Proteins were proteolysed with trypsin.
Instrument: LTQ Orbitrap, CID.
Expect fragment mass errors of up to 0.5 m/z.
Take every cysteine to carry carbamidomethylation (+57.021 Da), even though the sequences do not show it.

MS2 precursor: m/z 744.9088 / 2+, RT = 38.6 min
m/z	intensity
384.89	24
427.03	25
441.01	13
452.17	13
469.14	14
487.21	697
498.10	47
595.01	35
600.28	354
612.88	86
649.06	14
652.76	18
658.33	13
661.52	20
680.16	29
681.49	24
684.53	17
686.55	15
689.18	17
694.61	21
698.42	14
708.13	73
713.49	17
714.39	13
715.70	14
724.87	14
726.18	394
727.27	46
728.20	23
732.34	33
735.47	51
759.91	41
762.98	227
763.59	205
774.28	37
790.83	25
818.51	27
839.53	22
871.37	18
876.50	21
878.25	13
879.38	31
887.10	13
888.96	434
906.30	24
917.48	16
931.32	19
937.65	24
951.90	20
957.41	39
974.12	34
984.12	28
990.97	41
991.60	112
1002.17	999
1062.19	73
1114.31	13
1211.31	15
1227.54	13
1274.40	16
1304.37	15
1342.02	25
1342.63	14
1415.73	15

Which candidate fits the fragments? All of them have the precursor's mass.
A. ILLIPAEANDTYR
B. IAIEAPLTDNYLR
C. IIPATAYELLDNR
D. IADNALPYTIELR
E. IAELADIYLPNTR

E; IAELADIYLPNTR. Ion matches (b and y): 0 for A, 9 for B, 0 for C, 3 for D and 13 for E.

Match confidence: 0.99
Peak assignments: 427.03 b4+ | 487.21 y4+ | 498.10 b5+ | 595.01 b6-H2O+ | 600.28 y5+ | 612.88 b6+ | 708.13 b7-H2O+ | 726.18 b7+ | 727.27 b7+ isotope | 762.98 y6+ | 876.50 y7+ | 991.60 y8+ | 1002.17 b9+ | 1062.19 y9+